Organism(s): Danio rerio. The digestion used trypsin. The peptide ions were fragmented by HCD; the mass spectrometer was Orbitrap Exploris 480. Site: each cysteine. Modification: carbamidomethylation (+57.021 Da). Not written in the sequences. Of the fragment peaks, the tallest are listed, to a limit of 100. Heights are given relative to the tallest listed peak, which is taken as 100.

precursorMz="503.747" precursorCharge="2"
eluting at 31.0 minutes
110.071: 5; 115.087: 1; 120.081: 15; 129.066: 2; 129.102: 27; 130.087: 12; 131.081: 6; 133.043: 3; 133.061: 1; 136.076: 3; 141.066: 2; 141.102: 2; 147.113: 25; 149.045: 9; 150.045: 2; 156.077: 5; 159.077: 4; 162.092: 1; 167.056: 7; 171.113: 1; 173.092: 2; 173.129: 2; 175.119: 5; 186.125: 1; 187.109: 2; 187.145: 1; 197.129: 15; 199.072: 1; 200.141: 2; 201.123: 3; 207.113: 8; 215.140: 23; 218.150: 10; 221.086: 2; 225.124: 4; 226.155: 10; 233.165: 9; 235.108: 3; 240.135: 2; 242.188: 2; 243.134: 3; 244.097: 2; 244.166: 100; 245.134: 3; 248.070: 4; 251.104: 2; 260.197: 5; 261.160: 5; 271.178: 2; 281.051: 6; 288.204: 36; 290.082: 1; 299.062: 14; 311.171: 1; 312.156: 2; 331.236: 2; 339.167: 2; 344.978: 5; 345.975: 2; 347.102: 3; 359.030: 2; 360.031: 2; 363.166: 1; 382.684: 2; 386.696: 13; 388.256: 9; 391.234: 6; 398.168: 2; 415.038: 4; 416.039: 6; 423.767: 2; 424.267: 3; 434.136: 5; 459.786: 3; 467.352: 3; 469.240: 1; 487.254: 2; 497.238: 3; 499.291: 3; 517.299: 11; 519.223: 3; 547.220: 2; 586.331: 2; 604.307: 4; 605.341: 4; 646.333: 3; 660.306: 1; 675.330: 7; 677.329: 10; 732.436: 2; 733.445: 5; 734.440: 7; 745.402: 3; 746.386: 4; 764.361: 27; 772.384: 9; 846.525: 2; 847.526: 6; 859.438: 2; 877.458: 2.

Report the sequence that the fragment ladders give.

In neutral form, the 2+ precursor at m/z 503.747 has a mass of 1005.479 Da.

y ladder from the C-terminus, baseline water + proton = 19.018:
y1 147.113: +128.095 = K
y2 218.150: +71.037 = A
y3 331.236: +113.086 = L/I
y4 388.256: +57.020 = G
y5 517.299: +129.043 = E
y6 677.329: +160.030 = C(+57.02)
y7 764.361: +87.032 = S
Whole peptide (MH+) minus the last y ion: 242.13 = a gap that could be E + L/I, or K + N

Combined: [242.13 Da]SCEGLAK. These steps give only the mass of each gap. Mass does not tell L from I, so L stands for either.

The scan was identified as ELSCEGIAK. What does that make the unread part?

- EL: calculated 242.127, observed 242.13
Peptide mass: 1005.480 Da (calculated).

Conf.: very high, 99%
Fragment ions:
129.10 y1-H2O+
130.09 y1-NH3+
133.04 imm C(cam)
147.11 y1+
200.14 y2-H2O+
201.12 y2-NH3+
215.14 a2+
218.15 y2+
225.12 b2-H2O+
243.13 b2+
312.16 b3-H2O+
331.24 y3+
339.17 y6++
347.10 int(CEG)
382.68 y7++
388.26 y4+
434.14 int(SCEG)
499.29 y5-H2O+
517.30 y5+
660.31 y6-NH3+
677.33 y6+
764.36 y7+
859.44 y8-H2O+